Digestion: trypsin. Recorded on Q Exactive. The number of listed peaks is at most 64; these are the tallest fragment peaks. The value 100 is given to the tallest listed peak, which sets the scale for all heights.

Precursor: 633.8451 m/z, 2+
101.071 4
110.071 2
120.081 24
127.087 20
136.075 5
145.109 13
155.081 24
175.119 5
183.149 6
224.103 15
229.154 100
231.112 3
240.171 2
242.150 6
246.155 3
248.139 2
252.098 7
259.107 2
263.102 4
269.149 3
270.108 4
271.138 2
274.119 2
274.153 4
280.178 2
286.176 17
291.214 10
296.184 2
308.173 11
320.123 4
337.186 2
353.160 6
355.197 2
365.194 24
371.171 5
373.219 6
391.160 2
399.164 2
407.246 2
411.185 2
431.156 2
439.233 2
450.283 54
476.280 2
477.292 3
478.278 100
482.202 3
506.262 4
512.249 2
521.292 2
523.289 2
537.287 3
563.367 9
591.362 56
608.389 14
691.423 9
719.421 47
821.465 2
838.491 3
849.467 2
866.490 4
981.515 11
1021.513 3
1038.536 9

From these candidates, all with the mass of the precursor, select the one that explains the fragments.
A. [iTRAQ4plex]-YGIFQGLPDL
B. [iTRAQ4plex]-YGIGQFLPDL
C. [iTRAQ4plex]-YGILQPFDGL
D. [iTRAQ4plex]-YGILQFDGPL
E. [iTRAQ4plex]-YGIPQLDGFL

D fits best. b and y ion matches: 3 for A, 3 for B, 5 for C, 10 for D and 3 for E.

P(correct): 99%
Ion assignments: imm Q at 101.071 | imm F at 120.081 | internal-GP-CO at 127.087 | imm Y at 136.075 | whole tag at 145.109 | internal-GP at 155.081 | y2 at 229.154 | internal-LQ at 242.150 | internal-FD at 263.102 | internal-DGP at 270.108 | a1 at 280.178 | y3 at 286.176 | b1 at 308.173 | internal-FDG at 320.123 | b2 at 365.194 | internal-QFD at 391.160 | a3 at 450.283 | b3 at 478.278 | a4 at 563.367 | b4 at 591.362 | a5 at 691.423 | b5 at 719.421 | a6 at 838.491 | b6-NH3 at 849.467 | b6 at 866.490 | b7 at 981.515 | b8-NH3 at 1021.513 | b8 at 1038.536